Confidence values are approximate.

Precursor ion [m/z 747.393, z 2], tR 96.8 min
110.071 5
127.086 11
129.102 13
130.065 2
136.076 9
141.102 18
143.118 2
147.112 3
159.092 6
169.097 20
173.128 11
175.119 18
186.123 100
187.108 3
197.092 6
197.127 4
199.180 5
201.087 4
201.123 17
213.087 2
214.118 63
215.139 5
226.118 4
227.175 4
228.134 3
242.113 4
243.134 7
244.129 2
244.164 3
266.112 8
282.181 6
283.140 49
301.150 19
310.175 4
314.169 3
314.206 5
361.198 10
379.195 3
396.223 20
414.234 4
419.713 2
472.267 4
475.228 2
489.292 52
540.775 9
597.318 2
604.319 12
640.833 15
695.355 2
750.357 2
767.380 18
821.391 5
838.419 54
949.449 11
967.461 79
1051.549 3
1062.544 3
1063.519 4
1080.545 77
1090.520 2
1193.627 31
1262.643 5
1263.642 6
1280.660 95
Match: NVSLLEAYDKWR
Confidence: 99%
Chemical formula: C68H104N18O20
Calculated mass: 1492.7674 Da
Intensity explained: 90%
Bonds covered: 10 of 11
Measured neutral mass: 1492.771 Da
Residues whose order the peaks leave open: N1-V2
Matched peaks:
immonium Y 136.076
immonium W 159.092
internal VS-H2O 169.097
internal SL-CO 173.128
y1 175.119
a2 186.123
internal VS 187.108
b2-NH3 197.092
internal LL-CO 199.180
internal EA 201.087
internal SL 201.123
b2 214.118
internal LE-CO 215.139
internal LL 227.175
internal LE 243.134
internal DK 244.129
b3-H2O 283.140
b3 301.150
internal LEA 314.169
internal SLL 314.206
y2 361.198
b4-H2O 396.223
b4 414.234
y6 2+ 419.713
y3-NH3 472.267
y7-H2O 2+ 475.228
y3 489.292
y8 2+ 540.775
y9 2+ 597.318
y4 604.319
y10 2+ 640.833
y5-NH3 750.357
y5 767.380
y6-NH3 821.391
y6 838.419
y7-H2O 949.449
y7 967.461
y8-H2O 1062.544
y8-NH3 1063.519
y8 1080.545
y9 1193.627
y10-H2O 1262.643
y10-NH3 1263.642
y10 1280.660

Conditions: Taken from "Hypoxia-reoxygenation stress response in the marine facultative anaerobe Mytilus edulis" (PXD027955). The specimen is from Mytilus edulis. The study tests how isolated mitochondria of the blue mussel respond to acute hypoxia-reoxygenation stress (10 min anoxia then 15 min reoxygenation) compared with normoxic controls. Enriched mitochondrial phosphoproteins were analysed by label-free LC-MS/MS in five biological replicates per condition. Sample conditions: material: digestive gland mitochondria; extract: phosphoprotein enrichment; treatment: hypoxia-reoxygenation (10 min anoxia, 15 min reoxygenation). Protease for the digest: trypsin. The instrument in this experiment was Q Exactive.